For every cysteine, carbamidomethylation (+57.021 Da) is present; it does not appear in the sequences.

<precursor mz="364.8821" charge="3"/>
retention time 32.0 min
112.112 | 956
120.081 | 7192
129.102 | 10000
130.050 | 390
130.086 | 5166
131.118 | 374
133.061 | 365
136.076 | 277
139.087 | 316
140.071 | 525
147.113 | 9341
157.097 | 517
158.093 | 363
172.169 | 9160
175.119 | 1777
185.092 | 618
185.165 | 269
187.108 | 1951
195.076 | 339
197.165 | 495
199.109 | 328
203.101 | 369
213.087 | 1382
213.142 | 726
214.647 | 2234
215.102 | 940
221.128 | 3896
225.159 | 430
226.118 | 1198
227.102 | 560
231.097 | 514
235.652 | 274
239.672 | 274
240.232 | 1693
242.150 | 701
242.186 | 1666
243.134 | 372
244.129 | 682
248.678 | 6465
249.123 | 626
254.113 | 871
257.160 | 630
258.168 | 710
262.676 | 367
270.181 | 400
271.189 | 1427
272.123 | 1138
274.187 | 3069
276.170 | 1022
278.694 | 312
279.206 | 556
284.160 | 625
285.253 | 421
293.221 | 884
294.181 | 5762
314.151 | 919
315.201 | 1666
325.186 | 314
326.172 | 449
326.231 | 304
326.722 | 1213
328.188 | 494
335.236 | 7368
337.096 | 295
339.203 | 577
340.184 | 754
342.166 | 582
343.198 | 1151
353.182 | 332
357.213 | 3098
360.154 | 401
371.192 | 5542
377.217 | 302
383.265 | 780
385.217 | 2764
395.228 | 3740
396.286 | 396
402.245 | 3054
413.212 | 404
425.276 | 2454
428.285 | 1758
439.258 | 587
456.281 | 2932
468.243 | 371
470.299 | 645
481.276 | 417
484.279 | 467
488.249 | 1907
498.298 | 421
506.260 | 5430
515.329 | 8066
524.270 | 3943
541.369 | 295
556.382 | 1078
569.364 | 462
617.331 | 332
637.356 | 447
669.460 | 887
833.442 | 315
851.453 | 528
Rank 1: LKDVLETFK (confidence 99%)
Modified residues: none
Formula: C51H85N11O15
Monoisotopic mass: 1091.6227 Da
Precursor error: +1.7 ppm
Explained intensity: 41%
Bond coverage: 7 of 8
Labelled peaks: y1-18 (129.102) | y1 (147.113) | immonium F (120.081) | y2 (294.181) | y4-18 (506.260) | y1-17 (130.086) | y4 (524.270) | y3 (395.228) | b3 (357.213) | b4 (456.281) | a4 (428.285) | b2 (242.186) | int KDV (343.198) | y2-18 (276.170) | b3-17 (340.184) | b4-17 (439.258) | b3-18 (339.203) | y7 (851.453) | int DVL (328.188) | b5 (569.364) | y5 (637.356) | b2-17 (225.159) | y8-18^2 (481.276) | y7-18 (833.442) | y3-18 (377.217) | a5 (541.369)

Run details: Proteins were digested with trypsin. Mass spectrometer Q Exactive, fragmentation HCD.